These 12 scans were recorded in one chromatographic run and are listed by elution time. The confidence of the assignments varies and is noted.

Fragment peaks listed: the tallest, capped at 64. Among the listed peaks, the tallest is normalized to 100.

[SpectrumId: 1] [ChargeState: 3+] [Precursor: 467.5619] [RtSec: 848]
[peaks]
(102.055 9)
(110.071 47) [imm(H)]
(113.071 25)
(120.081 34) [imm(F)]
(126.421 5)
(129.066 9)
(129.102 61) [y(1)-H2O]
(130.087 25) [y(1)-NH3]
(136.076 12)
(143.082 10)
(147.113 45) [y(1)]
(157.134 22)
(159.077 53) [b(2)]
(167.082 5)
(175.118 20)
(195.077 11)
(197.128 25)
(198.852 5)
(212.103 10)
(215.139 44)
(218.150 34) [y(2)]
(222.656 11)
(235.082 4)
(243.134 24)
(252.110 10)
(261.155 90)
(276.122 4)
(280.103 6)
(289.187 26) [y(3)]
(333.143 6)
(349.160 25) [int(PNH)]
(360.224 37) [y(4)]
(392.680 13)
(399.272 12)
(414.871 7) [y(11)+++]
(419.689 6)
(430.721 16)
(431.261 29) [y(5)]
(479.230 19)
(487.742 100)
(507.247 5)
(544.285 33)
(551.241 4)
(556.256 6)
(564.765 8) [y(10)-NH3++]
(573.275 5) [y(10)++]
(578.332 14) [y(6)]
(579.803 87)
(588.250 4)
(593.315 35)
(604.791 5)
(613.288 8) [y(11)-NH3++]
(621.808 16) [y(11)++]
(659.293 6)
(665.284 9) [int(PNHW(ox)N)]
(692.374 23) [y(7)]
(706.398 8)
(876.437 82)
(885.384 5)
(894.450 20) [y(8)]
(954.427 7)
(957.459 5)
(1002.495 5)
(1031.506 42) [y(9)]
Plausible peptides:
1) ASPNHW(ox)NFAAAAK (prob. 75%)

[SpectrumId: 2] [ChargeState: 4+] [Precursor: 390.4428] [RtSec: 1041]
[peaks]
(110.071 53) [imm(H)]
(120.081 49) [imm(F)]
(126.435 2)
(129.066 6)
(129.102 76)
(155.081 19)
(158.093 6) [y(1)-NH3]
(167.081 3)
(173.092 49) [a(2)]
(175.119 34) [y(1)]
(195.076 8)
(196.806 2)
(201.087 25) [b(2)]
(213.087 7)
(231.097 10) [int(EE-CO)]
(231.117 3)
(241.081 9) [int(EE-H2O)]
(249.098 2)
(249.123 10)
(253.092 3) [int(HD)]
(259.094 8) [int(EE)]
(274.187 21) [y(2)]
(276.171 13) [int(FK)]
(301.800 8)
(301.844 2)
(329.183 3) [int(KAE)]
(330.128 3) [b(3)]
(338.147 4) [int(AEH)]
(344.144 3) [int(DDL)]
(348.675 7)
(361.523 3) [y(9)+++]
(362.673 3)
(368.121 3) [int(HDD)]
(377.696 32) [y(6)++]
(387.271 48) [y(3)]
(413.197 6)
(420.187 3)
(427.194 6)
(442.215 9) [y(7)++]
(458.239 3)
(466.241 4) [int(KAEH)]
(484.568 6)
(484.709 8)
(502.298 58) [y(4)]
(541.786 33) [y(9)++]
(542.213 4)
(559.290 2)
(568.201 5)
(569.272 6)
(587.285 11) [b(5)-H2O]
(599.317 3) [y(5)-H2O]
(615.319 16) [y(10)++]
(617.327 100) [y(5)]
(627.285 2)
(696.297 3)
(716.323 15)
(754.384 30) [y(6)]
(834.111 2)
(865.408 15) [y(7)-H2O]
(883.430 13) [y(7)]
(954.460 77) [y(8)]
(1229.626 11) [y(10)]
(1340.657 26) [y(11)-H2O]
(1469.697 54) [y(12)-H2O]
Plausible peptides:
1) AEEFKAEHDDLVR (prob. 99%)
Monoisotopic mass: 1557.7423 Da
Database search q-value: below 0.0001
Cleavage: one end was not made by the enzyme

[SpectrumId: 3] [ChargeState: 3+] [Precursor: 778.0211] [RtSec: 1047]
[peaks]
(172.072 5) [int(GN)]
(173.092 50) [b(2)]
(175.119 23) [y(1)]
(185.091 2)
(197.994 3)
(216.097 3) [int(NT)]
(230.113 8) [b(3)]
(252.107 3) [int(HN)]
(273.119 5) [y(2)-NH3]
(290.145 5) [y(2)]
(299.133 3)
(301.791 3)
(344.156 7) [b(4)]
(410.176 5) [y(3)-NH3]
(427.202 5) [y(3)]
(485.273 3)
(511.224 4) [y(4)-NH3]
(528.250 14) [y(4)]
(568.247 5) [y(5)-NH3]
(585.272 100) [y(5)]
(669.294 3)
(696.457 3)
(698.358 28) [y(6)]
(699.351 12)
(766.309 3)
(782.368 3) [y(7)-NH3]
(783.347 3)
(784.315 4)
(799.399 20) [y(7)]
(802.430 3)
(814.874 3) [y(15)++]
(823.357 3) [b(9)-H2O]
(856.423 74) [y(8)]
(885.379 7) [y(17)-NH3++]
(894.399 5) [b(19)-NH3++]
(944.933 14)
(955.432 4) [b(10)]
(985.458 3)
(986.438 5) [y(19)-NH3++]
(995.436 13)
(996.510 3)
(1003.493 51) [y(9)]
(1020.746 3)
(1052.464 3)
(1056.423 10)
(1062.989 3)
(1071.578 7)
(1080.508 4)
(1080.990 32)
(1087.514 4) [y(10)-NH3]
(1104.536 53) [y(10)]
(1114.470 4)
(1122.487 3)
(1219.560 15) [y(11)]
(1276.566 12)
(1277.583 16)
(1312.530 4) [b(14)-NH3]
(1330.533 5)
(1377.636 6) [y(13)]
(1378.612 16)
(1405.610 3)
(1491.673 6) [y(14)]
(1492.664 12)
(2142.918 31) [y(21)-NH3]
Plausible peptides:
1) TAGNTTGTHNTGN(deam)TFGTIGTHDR (prob. 90%)
Monoisotopic mass: 2331.0476 Da
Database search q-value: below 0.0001

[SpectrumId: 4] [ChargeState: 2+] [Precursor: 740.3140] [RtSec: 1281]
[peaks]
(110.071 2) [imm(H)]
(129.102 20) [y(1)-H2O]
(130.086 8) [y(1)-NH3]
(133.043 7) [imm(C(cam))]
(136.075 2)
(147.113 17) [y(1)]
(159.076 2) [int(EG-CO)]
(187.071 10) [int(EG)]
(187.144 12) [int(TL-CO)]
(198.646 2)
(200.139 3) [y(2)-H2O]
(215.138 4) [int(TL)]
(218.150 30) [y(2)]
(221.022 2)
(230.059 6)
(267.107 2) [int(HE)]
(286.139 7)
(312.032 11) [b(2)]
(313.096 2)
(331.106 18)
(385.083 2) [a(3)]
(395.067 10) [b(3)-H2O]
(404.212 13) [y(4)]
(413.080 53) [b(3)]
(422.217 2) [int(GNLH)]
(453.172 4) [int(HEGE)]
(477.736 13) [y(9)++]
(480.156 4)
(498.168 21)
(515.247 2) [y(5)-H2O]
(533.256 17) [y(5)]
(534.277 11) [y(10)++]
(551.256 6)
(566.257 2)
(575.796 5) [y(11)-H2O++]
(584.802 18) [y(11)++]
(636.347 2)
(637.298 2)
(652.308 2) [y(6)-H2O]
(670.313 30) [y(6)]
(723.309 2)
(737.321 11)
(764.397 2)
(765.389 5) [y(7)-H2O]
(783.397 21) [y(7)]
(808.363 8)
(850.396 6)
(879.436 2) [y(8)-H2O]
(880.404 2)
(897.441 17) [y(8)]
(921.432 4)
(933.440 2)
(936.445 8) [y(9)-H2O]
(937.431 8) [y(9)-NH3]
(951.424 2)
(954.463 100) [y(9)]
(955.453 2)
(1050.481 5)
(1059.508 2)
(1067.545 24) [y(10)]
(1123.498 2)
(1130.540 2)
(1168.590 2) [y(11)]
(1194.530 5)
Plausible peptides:
1) C(triox)C(cam)TLGNLHEGEAK (prob. 90%)
Monoisotopic mass: 1478.6130 Da
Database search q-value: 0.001

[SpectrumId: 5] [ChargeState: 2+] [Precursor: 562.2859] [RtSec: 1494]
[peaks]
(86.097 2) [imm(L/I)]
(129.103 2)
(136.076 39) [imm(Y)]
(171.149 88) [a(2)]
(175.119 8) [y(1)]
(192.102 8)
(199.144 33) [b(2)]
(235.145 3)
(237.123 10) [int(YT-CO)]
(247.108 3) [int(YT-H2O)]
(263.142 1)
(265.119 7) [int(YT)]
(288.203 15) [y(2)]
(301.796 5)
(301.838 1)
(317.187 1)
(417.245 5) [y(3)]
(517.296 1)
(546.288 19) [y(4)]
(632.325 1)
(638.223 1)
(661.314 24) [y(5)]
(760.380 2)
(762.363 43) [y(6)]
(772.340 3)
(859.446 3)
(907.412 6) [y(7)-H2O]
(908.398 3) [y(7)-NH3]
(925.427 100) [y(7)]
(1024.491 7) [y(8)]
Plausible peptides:
1) VVYTDEEIR (prob. 99%)
Monoisotopic mass: 1122.5557 Da
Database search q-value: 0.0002
Cleavage: one end was not made by the enzyme

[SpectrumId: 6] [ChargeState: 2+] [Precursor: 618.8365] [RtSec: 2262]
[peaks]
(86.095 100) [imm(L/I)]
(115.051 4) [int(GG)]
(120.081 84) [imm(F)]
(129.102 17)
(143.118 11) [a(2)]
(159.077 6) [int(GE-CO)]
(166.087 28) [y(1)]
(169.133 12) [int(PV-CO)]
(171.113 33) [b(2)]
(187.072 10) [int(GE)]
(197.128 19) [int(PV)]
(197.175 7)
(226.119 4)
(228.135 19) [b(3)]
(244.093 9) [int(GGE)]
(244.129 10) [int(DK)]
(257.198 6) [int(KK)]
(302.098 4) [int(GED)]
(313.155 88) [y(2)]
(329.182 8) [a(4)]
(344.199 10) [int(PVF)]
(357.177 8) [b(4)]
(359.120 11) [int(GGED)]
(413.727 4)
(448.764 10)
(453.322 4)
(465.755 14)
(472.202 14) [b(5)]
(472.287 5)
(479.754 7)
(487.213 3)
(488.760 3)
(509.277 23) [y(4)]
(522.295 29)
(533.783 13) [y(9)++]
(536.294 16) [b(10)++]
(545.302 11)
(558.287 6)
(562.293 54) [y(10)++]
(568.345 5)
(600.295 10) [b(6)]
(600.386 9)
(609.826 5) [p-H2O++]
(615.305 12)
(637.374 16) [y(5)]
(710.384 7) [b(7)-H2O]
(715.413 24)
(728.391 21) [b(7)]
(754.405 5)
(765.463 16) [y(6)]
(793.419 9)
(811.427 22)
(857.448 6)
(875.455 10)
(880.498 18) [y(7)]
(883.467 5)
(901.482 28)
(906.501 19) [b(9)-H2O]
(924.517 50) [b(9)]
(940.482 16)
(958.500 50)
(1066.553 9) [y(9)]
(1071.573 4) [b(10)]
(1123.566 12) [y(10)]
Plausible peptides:
1) LGGEDKKPVFF (prob. 99%)
Monoisotopic mass: 1235.6550 Da
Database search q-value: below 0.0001
Cleavage: one end was not made by the enzyme

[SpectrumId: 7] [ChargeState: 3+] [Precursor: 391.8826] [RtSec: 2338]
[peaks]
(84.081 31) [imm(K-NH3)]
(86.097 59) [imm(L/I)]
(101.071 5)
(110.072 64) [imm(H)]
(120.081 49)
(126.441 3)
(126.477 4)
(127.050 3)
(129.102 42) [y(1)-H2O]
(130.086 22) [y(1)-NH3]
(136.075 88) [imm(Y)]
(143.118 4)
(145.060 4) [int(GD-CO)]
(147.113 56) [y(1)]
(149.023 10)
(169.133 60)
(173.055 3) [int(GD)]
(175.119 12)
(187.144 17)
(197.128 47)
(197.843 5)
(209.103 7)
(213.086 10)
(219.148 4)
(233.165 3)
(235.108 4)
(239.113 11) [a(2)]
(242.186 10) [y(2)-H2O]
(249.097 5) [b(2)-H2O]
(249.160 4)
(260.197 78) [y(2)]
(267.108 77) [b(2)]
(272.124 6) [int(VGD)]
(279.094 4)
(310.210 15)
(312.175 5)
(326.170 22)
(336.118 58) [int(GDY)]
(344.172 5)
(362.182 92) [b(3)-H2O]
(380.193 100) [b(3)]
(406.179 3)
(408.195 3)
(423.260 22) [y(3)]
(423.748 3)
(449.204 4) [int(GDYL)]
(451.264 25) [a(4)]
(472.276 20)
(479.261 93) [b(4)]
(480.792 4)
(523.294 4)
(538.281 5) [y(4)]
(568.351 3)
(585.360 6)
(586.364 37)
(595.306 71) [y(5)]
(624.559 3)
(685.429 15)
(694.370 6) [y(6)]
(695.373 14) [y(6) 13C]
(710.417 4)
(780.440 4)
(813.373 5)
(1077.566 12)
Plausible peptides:
1) HELVVGDYLK isolated at M+1 (prob. 99%)
Monoisotopic mass: 1171.6237 Da
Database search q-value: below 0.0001

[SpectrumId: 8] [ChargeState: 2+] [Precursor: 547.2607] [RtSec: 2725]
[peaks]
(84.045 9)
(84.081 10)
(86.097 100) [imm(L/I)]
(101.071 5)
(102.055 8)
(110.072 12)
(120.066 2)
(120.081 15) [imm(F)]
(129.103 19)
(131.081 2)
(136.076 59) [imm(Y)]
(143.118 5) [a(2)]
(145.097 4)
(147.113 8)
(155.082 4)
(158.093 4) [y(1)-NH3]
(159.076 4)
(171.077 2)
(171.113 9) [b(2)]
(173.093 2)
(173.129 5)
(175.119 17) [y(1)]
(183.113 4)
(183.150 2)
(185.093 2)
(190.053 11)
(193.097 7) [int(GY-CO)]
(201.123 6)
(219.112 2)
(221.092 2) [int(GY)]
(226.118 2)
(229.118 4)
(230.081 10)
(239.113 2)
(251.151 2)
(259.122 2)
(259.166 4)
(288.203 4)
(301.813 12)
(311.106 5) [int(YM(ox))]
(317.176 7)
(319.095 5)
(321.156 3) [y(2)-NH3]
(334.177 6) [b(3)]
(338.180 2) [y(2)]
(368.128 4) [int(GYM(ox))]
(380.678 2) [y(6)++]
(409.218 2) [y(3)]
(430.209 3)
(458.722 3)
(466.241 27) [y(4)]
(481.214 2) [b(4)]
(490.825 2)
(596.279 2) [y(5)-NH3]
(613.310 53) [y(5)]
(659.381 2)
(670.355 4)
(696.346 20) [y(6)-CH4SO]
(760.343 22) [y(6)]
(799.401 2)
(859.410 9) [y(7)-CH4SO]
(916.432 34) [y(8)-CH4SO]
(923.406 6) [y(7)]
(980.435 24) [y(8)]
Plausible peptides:
1) IGYM(ox)FGAYR (prob. 99%)
Monoisotopic mass: 1092.5063 Da
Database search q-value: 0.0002
Cleavage: one end was not made by the enzyme

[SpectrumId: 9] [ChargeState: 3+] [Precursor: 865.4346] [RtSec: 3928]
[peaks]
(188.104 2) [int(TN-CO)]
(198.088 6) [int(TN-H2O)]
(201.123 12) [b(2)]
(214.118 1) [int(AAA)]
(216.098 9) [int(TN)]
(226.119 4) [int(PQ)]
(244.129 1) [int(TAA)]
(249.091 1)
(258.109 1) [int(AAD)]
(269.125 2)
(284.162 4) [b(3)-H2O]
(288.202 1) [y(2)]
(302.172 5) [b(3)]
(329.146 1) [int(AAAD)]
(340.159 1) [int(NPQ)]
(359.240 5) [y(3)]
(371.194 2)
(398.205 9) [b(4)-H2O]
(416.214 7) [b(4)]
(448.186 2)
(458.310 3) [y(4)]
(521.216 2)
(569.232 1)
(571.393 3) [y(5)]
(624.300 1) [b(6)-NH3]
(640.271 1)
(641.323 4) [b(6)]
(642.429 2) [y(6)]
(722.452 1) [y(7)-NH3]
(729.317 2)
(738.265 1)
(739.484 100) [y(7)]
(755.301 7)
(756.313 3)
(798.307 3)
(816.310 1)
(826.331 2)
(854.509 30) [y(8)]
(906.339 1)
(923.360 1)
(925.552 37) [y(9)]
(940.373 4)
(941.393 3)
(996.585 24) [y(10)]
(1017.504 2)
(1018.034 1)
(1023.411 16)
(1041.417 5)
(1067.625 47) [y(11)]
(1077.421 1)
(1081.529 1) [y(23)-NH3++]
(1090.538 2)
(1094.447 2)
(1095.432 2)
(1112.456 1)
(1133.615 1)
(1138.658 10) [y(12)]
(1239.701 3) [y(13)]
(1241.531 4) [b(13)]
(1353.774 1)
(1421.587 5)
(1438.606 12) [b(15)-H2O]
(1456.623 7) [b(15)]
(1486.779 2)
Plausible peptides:
1) SITNPQN(deam)GGANDANTAAAADPALVALR (prob. 70%)
2) SITNPQNGGAN(deam)DANTAAAADPALVALR (prob. 15%)

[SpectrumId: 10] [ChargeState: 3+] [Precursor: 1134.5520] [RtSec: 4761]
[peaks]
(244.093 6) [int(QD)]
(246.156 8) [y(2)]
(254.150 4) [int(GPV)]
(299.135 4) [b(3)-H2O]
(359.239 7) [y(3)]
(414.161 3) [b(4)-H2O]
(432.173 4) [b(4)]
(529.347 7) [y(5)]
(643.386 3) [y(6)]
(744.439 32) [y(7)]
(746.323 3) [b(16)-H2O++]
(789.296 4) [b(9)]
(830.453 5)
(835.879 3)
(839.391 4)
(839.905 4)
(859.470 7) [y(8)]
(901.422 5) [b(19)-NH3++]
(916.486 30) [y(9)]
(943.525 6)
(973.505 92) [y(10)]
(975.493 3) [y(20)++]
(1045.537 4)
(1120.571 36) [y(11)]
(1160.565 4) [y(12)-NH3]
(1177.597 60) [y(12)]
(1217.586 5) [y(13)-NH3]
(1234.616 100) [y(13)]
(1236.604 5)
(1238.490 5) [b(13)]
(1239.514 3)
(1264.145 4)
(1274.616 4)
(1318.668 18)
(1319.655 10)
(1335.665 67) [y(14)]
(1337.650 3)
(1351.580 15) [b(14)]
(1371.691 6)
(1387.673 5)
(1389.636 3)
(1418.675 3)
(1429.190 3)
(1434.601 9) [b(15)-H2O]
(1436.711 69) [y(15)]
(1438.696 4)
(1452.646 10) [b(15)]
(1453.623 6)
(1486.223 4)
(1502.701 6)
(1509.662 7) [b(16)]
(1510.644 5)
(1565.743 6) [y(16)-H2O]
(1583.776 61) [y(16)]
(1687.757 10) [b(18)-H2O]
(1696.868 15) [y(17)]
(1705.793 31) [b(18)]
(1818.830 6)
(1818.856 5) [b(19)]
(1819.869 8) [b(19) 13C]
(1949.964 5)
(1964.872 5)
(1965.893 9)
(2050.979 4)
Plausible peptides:
1) STQDGGN(deam)GASPHQLTGPVIFTTGGFGGDTNGLLAR (prob. 60%)
2) STQDGGNGASPHQ(deam)LTGPVIFTTGGFGGDTNGLLAR (prob. 10%)
The peaks do not settle the modification site.

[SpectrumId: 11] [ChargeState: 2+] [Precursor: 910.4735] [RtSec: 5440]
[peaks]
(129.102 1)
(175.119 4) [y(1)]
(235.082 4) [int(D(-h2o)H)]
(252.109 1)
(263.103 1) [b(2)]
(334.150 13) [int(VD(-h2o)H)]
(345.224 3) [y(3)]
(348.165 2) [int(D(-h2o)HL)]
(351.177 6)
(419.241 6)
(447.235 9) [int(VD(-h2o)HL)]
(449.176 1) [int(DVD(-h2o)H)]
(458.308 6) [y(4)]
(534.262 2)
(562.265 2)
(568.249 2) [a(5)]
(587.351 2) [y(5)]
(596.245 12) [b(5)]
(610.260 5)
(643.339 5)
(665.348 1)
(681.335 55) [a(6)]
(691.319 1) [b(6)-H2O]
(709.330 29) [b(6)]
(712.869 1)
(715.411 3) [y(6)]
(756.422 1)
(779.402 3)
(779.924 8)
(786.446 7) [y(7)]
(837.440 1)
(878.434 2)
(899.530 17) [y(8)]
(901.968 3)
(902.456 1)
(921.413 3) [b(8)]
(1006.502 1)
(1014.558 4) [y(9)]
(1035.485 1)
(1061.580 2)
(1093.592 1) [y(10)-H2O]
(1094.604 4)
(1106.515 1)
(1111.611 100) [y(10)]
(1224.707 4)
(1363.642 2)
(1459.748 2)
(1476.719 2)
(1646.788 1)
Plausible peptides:
1) FDVD(-h2o)HLPDLAQELGIR (prob. 75%)
2) FD(-h2o)VDHLPDLAQELGIR (prob. 5%)
The peaks do not settle the modification site.

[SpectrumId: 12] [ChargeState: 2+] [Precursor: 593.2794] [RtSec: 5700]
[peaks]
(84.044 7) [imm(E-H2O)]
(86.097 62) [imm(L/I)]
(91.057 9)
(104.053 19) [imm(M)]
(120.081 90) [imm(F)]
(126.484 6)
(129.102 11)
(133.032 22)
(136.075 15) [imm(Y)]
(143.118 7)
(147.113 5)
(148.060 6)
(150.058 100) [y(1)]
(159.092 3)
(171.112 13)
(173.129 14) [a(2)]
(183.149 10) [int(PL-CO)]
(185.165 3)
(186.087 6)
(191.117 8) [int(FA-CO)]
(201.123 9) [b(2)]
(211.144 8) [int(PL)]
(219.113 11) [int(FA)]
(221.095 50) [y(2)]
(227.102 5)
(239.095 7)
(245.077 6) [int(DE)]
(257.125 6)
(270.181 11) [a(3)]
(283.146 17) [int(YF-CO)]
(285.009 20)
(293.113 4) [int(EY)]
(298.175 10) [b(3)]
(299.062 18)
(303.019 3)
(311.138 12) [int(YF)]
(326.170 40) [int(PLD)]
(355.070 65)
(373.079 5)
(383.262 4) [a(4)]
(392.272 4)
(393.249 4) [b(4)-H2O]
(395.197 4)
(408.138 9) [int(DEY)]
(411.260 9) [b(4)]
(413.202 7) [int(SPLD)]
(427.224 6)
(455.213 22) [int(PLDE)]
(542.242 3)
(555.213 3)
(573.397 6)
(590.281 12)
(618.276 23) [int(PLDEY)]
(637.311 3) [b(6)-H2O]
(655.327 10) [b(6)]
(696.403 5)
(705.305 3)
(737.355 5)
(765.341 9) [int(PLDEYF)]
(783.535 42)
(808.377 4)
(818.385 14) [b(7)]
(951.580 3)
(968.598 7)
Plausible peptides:
1) LSPLDEYFAM (prob. 99%)
Monoisotopic mass: 1184.5424 Da
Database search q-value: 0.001
Cleavage: one end was not made by the enzyme

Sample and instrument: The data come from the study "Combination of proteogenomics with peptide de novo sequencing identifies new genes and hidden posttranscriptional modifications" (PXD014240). The sample is from Sordaria macrospora. Sample details: strain: R19027 (wild type); genotype: wild type; genome: PRJNA391581; material: mycelium; time: 7 days; medium: BMM liquid medium; method: trypsin digestion, pH 8. The peptides result from digestion with trypsin.